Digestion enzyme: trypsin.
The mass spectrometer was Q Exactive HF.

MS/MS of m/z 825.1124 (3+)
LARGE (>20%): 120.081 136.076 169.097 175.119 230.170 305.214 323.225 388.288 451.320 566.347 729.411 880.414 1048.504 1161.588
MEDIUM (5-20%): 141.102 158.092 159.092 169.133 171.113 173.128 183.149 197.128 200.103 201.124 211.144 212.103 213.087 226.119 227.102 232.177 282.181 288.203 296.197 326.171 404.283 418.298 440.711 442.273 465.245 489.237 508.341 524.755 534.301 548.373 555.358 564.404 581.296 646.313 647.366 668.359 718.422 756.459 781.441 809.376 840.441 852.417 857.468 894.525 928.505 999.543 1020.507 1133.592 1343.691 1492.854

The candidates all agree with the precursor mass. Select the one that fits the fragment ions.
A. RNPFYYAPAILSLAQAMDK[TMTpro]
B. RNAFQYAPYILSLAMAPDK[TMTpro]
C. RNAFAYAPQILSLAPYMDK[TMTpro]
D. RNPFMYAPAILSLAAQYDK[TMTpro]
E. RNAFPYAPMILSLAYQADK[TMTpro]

Option D, RNPFMYAPAILSLAAQYDK[TMTpro]. Count the b and y ions that match: 3 for A, 2 for B, 2 for C, 15 for D and 8 for E.

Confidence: confident
Peaks accounted for:
451.32	y1
136.08	Y immonium
880.41	b7
120.08	F immonium
1048.50	b9
305.21	tag ion
566.35	y2
729.41	y3
169.10	internal-AP
1161.59	b10
1343.69	b12-H2O
809.38	b6
1133.59	a10
928.51	y5
440.71	b7(2+)
201.12	internal-LS
852.42	a7
524.76	b9(2+)
282.18	internal-PAI
141.10	internal-AP-CO
840.44	y4-NH3
489.24	b8(2+)
857.47	y4
999.54	y6
212.10	internal-NP
173.13	internal-LS-CO
1020.51	a9
646.31	b5
200.10	internal-AQ
581.30	b10(2+)